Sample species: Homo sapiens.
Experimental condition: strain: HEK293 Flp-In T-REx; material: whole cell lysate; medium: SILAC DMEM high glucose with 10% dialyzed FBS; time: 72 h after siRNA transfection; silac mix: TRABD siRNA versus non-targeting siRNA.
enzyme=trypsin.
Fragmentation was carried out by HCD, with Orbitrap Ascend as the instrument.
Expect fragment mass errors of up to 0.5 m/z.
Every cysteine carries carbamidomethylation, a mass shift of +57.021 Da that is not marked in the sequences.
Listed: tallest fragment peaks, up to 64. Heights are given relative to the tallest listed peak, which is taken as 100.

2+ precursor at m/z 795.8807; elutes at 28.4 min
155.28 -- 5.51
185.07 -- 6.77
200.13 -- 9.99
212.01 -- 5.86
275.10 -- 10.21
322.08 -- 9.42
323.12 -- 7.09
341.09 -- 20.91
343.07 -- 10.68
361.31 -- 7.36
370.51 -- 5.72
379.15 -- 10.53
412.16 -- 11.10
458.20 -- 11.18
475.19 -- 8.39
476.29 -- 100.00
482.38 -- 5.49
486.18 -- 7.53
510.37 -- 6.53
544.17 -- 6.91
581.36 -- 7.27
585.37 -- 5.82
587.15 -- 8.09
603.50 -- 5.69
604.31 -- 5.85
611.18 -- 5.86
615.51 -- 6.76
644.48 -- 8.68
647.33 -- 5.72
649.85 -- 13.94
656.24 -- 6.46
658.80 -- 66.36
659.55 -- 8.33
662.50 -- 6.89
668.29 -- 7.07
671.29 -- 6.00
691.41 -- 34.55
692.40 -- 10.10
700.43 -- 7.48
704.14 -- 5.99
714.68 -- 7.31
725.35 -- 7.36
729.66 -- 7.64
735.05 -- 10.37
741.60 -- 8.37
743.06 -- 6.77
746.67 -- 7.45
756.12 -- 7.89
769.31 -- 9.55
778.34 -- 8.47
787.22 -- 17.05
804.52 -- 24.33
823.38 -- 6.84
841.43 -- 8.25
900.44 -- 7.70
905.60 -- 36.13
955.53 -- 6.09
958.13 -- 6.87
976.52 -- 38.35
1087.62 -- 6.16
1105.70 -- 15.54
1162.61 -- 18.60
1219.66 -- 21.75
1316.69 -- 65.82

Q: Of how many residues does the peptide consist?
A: Its length is 16 residues.

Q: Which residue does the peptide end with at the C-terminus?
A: Residue: arginine (R).

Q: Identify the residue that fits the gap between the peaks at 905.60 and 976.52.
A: Taking the difference yields 70.92, in agreement with alanine (A), residue mass 71.04.

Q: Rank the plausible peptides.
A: GGCPGGEATLSQPPPR(+10.01) (confidence 99%)

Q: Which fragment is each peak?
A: 185.07 is y1, 379.15 is y3, 476.29 is y4, 604.31 is y5, 691.41 is y6, 804.52 is y7, 905.60 is y8, 976.52 is y9, 1105.70 is y10, 1162.61 is y11, 1219.66 is y12, 1316.69 is y13, 658.80 is y13²⁺, 275.10 is b3, 486.18 is b6, 900.44 is b10, 361.31 is y3-H2O, 1087.62 is y10-H2O, 649.85 is y13-H2O²⁺, 412.16 is b5-NH3, 668.29 is b8-H2O, 769.31 is b9-H2O, 458.20 is a6, 587.15 is a7, 692.40 is y6 M+1

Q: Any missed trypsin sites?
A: The peptide contains none.